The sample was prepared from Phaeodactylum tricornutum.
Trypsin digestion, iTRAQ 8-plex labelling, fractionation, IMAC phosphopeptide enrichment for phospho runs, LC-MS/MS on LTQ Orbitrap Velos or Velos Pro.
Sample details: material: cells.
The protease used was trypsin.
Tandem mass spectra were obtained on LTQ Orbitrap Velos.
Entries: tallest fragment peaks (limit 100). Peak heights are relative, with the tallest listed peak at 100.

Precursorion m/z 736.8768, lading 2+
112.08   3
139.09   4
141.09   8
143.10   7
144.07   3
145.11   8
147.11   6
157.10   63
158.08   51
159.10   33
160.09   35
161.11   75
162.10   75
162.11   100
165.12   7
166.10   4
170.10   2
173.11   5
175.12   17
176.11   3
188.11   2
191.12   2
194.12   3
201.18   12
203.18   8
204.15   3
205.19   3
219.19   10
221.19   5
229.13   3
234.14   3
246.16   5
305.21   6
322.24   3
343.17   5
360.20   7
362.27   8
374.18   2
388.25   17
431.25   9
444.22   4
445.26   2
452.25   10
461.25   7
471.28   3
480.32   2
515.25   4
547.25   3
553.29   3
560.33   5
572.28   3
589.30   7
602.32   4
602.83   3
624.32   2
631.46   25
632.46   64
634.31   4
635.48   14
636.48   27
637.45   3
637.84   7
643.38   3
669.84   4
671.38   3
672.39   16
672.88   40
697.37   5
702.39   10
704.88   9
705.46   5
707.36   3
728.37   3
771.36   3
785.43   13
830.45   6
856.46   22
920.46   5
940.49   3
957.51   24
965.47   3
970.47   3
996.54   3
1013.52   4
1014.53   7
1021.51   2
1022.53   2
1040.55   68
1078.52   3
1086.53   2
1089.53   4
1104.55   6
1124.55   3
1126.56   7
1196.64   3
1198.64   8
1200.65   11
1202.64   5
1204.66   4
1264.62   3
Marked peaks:
  175.12 y1+
  246.16 y2+
  360.20 y3+
  461.25 y4+
  589.30 y5+
  702.39 y6+
  920.46 y8+
  1021.51 y9+
  452.25 b1+
  553.29 b2+
  624.32 b3+
  771.36 b4+
  229.13 y2-NH3+
  343.17 y3-NH3+
  444.22 y4-NH3+
  572.28 y5-NH3+
  785.43 y7-CH4SO+
  856.46 y8-CH4SO+
  957.51 y9-CH4SO+
  560.33 b3-CH4SO+
  707.36 b4-CH4SO+
  704.88 precursor-CH4SO++
  728.37 precursor-NH3++
  305.21 cleaved tag
Best hit: (itraq8)-M(ox)TAM(ox)LQTNAR (confidence 90%)
Mods: an iTRAQ 8-plex tag on the N-terminus, oxidation on M1 and oxidation on M4
Elemental formula: C52[13C]7H105N18[15N]O20S2
Error: -2.7 ppm
Intensity explained: 15%
Bond coverage: 9 of 9
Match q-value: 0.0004
Taxon: Phaeodactylum tricornutum
Neutral mass: 1471.739 Da